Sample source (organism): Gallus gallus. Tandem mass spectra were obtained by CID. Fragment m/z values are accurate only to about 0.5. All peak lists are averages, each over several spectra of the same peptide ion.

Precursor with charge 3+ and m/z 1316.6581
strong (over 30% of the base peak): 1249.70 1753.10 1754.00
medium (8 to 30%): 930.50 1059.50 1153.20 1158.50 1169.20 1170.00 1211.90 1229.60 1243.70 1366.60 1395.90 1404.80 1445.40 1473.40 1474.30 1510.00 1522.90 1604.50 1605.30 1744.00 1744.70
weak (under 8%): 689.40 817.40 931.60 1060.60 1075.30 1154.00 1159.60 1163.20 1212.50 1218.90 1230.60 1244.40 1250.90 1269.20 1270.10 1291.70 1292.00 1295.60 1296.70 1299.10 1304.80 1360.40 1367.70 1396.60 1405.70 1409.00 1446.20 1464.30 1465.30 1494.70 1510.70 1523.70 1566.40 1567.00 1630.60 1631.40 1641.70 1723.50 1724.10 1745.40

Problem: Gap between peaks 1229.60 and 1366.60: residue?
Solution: Spacing 137.00 -> histidine (H), residue mass 137.06.

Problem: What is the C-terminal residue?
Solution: Arginine, R.

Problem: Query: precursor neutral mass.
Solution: The neutral mass is 3946.952 Da, from (m/z − 1.00728) × 3.

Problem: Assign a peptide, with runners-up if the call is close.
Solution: SDLKPSLYVHTVATMGVNTEYFQHAVEIQGEVQTR
Confidence: almost certain, 99%

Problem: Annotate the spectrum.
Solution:
y33+++: 1249.70
y31++: 1753.10
y31+++: 1169.20
y26++: 1473.40
y9: 1059.50
y28++: 1604.50
y11: 1229.60
y10: 1158.50
y31-H2O++: 1744.00
y12: 1366.60
y8: 930.50
b26++: 1445.40
y27++: 1522.90
y20++: 1153.20
b27++: 1510.00
y25++: 1404.80
y32+++: 1211.90
b25++ or y25-H2O++: 1395.90
b28++: 1566.40
y22++: 1269.20
y7: 817.40
y11 isotope: 1230.60
y12 isotope: 1367.70
y9 isotope: 1060.60
y23-H2O++: 1295.60
b31++: 1723.50
y10 isotope: 1159.60
y6: 689.40
y14: 1641.70
y13: 1494.70
b23++: 1291.70
y23++: 1304.80
y8 isotope: 931.60

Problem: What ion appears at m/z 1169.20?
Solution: m/z 1169.20 is y31+++: the last 31 residues (PSLYVHTVATMGVNTEYFQHAVEIQGEVQTR), charge 3+.

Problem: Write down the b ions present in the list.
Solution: b23, b26, b27, b28 and b31.